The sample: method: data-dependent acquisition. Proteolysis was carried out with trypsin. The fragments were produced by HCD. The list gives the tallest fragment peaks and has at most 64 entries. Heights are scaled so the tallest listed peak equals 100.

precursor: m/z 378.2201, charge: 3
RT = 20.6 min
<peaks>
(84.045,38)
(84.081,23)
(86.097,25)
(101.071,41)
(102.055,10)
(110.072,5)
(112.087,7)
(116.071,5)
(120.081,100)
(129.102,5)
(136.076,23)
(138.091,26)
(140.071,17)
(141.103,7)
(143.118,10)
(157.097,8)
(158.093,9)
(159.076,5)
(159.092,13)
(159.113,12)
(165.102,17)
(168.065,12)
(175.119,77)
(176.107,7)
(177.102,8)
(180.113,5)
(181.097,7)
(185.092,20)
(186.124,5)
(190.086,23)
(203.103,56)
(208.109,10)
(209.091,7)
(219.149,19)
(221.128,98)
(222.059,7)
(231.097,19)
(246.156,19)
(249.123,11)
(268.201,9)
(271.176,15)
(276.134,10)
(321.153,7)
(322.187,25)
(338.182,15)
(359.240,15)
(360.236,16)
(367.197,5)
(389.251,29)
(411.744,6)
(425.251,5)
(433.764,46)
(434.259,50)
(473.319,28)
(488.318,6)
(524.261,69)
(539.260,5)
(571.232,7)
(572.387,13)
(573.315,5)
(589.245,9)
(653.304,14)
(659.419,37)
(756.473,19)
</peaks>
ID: TFQPSVLK[Carbamidomethyl]R
Estimated confidence: 90%
Mods: carbamidomethylation on K8
Monoisotopic mass: 1131.6400 Da
Cleavages seen: 7 of 8
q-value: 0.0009
Measured neutral mass: 1131.638 Da
Peak identities: [(120.081, "F immonium"), (221.128, "a2"), (175.119, "y1"), (434.259, "y7-NH3^2"), (433.764, "y7-H2O^2"), (101.071, "Q immonium"), (84.045, "Q-NH3 immonium"), (659.419, "y5"), (473.319, "y3"), (86.097, "L/I immonium"), (185.092, "PS internal"), (756.473, "y6"), (360.236, "y2"), (572.387, "y4"), (249.123, "b2"), (276.134, "FQ internal"), (158.093, "y1-NH3"), (157.097, "PS-CO internal"), (112.087, "R-NH3 immonium")]